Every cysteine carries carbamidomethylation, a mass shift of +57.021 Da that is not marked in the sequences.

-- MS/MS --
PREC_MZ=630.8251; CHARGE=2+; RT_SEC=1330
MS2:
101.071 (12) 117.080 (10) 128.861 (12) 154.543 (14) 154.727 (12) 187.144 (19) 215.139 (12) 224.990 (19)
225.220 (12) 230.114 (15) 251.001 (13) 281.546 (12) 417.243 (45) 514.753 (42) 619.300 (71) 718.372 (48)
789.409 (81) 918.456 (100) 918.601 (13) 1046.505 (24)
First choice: LTQEAVSDLER, probability 0.99
Mods: none | Elemental formula: C52H89N15O21 | Monoisotopic mass: 1259.6357 Da | Precursor error: -0.1 ppm | Matched intensity: 80% | Protein match: Myosin heavy chain, muscle (ANN_16030, A0ABQ8SHU0) | Protein positions: 1634-1644 | Observed mass: 1259.636 Da | Stretches of unproven order: L1-T2, S7-D8, L9-R11
Fragment annotation:
417.243,y3
619.300,y5
718.372,y6
789.409,y7
918.456,y8
1046.505,y9
215.139,b2
514.753,y9-H2O++
187.144,a2
230.114,int(TQ)
101.071,immonium Q

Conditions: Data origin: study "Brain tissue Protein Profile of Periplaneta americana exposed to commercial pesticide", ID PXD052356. The sample was prepared from Periplaneta americana. Sample details: material: brain tissue; treatment: commercial pesticide (Laxman Rekha). Peptides were produced with trypsin as the protease. The instrument in this experiment was Q Exactive; ions were fragmented by HCD.